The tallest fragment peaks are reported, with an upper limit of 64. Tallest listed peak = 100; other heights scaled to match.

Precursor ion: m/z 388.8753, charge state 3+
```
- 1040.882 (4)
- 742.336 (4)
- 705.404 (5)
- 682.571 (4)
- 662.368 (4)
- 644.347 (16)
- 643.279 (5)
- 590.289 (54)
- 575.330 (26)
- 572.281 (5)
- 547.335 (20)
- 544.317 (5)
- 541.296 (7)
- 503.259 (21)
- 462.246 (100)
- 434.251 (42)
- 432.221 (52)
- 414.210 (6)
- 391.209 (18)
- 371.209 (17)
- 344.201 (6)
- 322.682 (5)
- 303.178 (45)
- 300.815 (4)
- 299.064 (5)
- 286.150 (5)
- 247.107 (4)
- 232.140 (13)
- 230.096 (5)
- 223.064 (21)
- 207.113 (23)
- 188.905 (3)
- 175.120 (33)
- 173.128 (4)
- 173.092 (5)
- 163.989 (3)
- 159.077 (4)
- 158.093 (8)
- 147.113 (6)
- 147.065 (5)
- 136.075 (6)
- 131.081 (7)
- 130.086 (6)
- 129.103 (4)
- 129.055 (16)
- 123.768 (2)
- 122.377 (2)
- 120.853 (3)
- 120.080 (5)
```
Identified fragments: 175.120 = y1 +R | 232.140 = y2 +G | 303.178 = y3 +A | 432.221 = y4 +E | 503.259 = y5 +A | 590.289 = y6 +S | 391.209 = b3 +RAY | 462.246 = b4 +A | 575.330 = b5 +L | 662.368 = b6 +S | 158.093 = y1-NH3 | 286.150 = y3-NH3 | 414.210 = y4-H2O | 572.281 = y6-H2O | 644.347 = b6-H2O | 322.682 = b6-H2O++ | 434.251 = a4 | 547.335 = a5 | 131.081 = int(SA-CO) | 159.077 = int(SA) | 136.075 = imm. Y
Best match: RAYALSAEAGR
Probability correct: 99%
Other possibilities: n/a
PTMs: none; Formula: C49H81N17O16; Calculated mass: 1163.6047 Da; Error: -0.6 ppm; Bonds covered: 8 of 10; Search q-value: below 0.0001; Order taken from the database: R1-Y3

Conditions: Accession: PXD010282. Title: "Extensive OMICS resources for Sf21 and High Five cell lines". Species in the dataset: Spodoptera frugiperda and Trichoplusia ni. Experimental condition: strain: High Five; material: cells; extract: tryptic peptides, high pH reversed-phase prefractionated; method: MaxQuant Andromeda peak list, HCD FTMS. Digestion of the proteins employed trypsin. The software merged each recognised isotope cluster into one peak at charge 1.